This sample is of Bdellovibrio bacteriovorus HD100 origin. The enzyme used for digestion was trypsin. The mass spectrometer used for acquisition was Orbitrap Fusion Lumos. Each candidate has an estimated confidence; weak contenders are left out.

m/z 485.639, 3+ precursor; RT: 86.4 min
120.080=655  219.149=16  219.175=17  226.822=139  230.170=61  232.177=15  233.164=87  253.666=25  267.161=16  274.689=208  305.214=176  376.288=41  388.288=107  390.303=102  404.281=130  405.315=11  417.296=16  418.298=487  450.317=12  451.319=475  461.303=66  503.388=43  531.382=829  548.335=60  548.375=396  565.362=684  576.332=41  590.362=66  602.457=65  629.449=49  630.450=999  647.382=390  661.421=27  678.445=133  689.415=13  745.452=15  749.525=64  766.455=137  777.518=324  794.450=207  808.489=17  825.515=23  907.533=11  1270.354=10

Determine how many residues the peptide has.
The peptide has 7 residues.

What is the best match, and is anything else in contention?
1. [TMTpro]-VWGFLPK[TMTpro] | 99%

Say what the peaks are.
120.080	immonium F
451.319	y1
548.375	y2
647.382	b3
274.689	y2^2+
794.450	b4
305.214	cleaved tag
766.455	a4
404.281	b1
590.362	b2
376.288	a1
907.533	b5

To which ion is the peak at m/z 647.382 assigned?
That's b3 at m/z 647.382, in other words the first 3 residues (VWG), charge 1+.

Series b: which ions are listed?
b1, b2, b3, b4 and b5.

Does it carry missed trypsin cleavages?
Zero missed sites.

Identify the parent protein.
Signal peptidase I (lepB, Q6MPK1), residues 216 to 222.